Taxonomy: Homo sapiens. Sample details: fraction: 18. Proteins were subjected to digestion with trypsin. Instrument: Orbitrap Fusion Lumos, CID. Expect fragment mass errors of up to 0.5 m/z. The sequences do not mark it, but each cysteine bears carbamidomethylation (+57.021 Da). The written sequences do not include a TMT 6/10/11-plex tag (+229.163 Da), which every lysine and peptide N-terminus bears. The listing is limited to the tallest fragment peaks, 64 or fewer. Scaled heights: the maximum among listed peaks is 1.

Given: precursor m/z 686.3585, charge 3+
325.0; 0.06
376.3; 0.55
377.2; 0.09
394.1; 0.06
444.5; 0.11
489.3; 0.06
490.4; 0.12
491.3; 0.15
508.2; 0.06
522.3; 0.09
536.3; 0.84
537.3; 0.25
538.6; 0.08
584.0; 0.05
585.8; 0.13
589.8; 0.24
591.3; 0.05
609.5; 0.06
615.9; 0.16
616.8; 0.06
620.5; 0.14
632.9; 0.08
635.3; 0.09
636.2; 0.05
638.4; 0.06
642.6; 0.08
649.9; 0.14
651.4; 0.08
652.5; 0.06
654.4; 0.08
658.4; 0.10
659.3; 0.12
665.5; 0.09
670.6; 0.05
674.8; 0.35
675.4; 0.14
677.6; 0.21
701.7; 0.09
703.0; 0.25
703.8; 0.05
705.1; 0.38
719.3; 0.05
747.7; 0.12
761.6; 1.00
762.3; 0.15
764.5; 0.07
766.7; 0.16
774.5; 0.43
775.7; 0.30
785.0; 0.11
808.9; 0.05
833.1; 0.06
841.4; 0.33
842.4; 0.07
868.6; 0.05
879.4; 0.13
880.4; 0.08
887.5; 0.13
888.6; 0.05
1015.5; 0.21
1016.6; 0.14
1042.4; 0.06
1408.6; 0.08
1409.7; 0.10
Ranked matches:
* AGDTTVLQYDDICK (prob. 99%)
Formula: C83[13C]8H147N19[15N]2O30S | Precursor error: -0.8 ppm | Intensity explained: 57% | Neutral mass: 2056.054 Da | Cleavage: one end was not made by the enzyme
Explained peaks:
761.6 → b12^2+
536.3 → y2
376.3 → y1
774.5 → b6
705.1 → b11^2+
841.4 → b13^2+
537.3 → y2 isotope
589.8 → b9^2+
1015.5 → b8
1016.6 → b8 isotope
675.4 → b5
879.4 → y5
585.8 → y7^2+
887.5 → b7
444.5 → b7^2+
377.2 → y1 isotope
880.4 → y5 isotope
642.6 → y8^2+
1408.6 → b11
764.5 → y4
508.2 → b8^2+
1042.4 → y6
638.4 → b10-H2O^2+
888.6 → b7 isotope